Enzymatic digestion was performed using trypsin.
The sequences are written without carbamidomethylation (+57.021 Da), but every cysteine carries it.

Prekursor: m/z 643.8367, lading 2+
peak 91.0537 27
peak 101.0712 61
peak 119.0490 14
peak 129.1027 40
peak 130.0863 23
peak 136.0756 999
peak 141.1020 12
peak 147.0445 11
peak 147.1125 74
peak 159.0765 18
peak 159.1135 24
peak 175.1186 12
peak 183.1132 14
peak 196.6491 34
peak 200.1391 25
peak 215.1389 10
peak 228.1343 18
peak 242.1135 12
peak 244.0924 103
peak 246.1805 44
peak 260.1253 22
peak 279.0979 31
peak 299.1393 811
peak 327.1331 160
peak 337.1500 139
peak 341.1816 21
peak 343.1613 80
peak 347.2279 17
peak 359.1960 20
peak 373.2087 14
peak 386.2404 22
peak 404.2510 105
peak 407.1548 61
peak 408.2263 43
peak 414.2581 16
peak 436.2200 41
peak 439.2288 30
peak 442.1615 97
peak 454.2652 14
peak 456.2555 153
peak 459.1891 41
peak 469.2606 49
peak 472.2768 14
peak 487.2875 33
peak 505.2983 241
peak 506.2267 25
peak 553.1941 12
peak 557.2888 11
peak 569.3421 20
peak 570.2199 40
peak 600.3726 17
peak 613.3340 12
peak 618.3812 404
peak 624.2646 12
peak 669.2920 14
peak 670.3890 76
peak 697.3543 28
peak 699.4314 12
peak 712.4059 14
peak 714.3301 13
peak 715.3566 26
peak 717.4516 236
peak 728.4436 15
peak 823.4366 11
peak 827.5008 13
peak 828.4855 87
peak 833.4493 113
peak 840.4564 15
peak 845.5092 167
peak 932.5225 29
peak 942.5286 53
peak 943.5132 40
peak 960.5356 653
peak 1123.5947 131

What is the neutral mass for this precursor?
The value is 1285.659 Da, the product of (m/z − 1.00728) and 2.

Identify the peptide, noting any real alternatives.
YYDQVITGTVK (0.99)

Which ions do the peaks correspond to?
147.1125 y1
246.1805 y2
347.2279 y3
404.2510 y4
505.2983 y5
618.3812 y6
717.4516 y7
845.5092 y8
960.5356 y9
1123.5947 y10
327.1331 b2
442.1615 b3
570.2199 b4
669.2920 b5
129.1027 y1-H2O
130.0863 y1-NH3
386.2404 y4-H2O
487.2875 y5-H2O
600.3726 y6-H2O
699.4314 y7-H2O
827.5008 y8-H2O
828.4855 y8-NH3
414.2581 y8-H2O(2+)
942.5286 y9-H2O
943.5132 y9-NH3
553.1941 b4-NH3
299.1393 a2
159.0765 internal TG
200.1391 internal QV-CO
215.1389 internal IT
228.1343 internal QV
242.1135 internal TGT-H2O
244.0924 internal DQ
260.1253 internal TGT
279.0979 internal YD
343.1613 internal DQV
373.2087 internal ITGT
407.1548 internal YDQ
506.2267 internal YDQV
101.0712 imm. Q
136.0756 imm. Y

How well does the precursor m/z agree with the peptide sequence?
Calculated m/z: 643.8350; error: +2.7 ppm.

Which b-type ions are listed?
b2, b3, b4 and b5.